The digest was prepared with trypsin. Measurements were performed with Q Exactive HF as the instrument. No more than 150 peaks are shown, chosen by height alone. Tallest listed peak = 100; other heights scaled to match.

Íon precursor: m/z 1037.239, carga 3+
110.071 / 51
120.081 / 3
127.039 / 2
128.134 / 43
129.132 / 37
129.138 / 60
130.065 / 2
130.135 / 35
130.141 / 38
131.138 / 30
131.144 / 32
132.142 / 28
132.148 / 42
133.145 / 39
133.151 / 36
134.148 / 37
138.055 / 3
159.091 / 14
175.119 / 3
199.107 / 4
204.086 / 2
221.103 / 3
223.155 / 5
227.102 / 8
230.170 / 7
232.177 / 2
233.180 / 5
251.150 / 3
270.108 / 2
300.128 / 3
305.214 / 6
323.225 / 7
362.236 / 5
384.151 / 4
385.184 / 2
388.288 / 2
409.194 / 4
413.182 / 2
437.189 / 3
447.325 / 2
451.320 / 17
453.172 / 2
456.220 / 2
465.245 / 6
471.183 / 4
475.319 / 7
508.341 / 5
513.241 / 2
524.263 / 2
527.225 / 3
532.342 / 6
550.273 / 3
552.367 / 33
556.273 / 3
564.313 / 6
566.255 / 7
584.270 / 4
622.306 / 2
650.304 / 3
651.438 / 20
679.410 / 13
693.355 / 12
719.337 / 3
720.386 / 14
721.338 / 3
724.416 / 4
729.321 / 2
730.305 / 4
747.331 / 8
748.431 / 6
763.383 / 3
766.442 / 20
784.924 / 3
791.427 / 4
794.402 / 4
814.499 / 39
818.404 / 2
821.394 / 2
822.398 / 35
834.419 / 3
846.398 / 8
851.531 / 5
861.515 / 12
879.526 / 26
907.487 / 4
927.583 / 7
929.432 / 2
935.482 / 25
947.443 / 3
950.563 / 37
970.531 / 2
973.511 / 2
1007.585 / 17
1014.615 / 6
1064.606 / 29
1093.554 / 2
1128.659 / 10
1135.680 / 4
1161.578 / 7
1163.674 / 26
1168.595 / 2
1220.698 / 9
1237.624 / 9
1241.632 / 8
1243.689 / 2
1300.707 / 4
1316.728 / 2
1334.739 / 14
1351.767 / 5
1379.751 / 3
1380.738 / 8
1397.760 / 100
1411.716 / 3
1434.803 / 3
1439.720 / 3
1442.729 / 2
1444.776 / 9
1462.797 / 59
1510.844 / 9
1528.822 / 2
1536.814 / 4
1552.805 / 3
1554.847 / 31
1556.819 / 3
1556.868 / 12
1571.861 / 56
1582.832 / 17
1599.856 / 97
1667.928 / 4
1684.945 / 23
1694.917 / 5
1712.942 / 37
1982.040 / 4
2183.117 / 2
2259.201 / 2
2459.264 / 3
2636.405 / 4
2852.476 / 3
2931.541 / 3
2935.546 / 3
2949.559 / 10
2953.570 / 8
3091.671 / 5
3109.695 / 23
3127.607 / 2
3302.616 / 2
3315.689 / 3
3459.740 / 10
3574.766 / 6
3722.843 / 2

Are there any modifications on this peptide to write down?
Yes; a TMTpro tag on the N-terminus and a TMTpro tag on K25.

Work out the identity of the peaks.
| m/z | ion |
|---|---|
| 451.32 | y1 |
| 552.37 | y2 |
| 651.44 | y3 |
| 814.50 | y4 |
| 927.58 | y5 |
| 1014.62 | y6 |
| 1128.66 | y7 |
| 1243.69 | y8 |
| 1300.71 | y9 |
| 1397.76 | y10 |
| 1510.84 | y11 |
| 362.24 | b1 |
| 475.32 | b2 |
| 532.34 | b3 |
| 679.41 | b4 |
| 766.44 | b5 |
| 879.53 | b6 |
| 950.56 | b7 |
| 1007.59 | b8 |
| 1064.61 | b9 |
| 1163.67 | b10 |
| 1220.70 | b11 |
| 1334.74 | b12 |
| 1462.80 | b13 |
| 1599.86 | b14 |
| 1712.94 | b15 |
| 1982.04 | b18 |
| 2183.12 | b20 |
| 2459.26 | b22 |
| 1379.75 | y10-H2O |
| 1380.74 | y10-NH3 |
| 748.43 | b5-H2O |
| 861.52 | b6-H2O |
| 1316.73 | b12-H2O |
| 1444.78 | b13-H2O |
| 1582.83 | b14-NH3 |
| 791.43 | b14-H2O^2 |
| 1694.92 | b15-H2O |
| 447.33 | a2 |
| 851.53 | a6 |
| 1135.68 | a10 |
| 1434.80 | a13 |
| 1571.86 | a14 |
| 1684.95 | a15 |
| 3109.70 | p |
| 223.16 | internal-HI-CO |
| 251.15 | internal-HI |
| 270.11 | internal-PGD |
| 300.13 | internal-GNQ |
| 384.15 | internal-PGDN |
| 437.19 | internal-GNQH |
| 471.18 | internal-PGDNS |
| 584.27 | internal-PGDNSI |
| 110.07 | imm. H |
| 120.08 | imm. F |
| 305.21 | intact tag |
| 128.13 | reporter ion |
| 129.13 | reporter ion |
| 129.14 | reporter ion |
| 130.14 | reporter ion |
| 130.14 | reporter ion |
| 131.14 | reporter ion |
| 131.14 | reporter ion |
| 132.14 | reporter ion |
| 132.15 | reporter ion |
| 133.15 | reporter ion |
| 133.15 | reporter ion |
| 134.15 | reporter ion |

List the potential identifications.
1. [+304.2071]-GLGFSIAGGVGNQHIPGDNSIYVTK[+304.2071] 99%

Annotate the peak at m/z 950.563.
The ion observed at m/z 950.563 is b7. It represents the first 7 residues (GLGFSIA), charge 1+.